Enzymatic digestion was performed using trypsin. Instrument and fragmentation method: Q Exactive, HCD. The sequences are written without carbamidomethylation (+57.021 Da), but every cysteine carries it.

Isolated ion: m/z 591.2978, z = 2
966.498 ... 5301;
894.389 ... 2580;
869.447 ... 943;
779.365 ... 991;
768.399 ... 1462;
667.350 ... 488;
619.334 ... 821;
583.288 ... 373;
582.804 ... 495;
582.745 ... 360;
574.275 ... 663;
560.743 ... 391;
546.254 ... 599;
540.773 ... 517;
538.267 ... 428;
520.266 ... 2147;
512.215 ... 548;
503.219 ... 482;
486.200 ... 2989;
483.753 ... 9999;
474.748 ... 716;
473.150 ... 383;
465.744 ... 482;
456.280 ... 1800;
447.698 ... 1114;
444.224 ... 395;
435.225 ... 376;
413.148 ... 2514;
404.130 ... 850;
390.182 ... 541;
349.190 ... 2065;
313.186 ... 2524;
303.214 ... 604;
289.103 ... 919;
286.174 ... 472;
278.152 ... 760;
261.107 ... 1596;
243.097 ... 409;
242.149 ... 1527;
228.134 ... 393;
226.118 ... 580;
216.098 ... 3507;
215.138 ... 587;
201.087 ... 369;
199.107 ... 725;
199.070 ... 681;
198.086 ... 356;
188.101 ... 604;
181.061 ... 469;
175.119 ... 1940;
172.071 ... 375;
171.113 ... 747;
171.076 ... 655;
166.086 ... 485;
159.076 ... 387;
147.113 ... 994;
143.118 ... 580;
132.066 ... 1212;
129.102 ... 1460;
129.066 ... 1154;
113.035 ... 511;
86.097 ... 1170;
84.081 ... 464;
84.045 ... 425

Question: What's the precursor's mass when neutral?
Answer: In daltons, 1180.581, from (m/z − 1.00728) × 2.

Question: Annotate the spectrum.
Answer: 175.12 is y1 +R; 303.21 is y2 +K; 667.35 is y5 +NSY; 768.40 is y6 +T; 869.45 is y7 +T; 435.23 is y7++; 966.50 is y8 +P; 483.75 is y8++; 540.77 is y9++ +N; 216.10 is b2 +TN; 474.75 is y8-H2O++; 198.09 is b2-H2O; 199.07 is b2-NH3; 188.10 is a2; 84.08 is immonium K-NH3

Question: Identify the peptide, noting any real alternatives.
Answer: TNPTTNSYKR, probability 99%

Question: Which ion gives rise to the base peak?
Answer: m/z 483.753 is assigned as y8++, that is, the last 8 residues (PTTNSYKR), charge 2+.

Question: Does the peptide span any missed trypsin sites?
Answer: Missed cleavage count: 1; located after K9.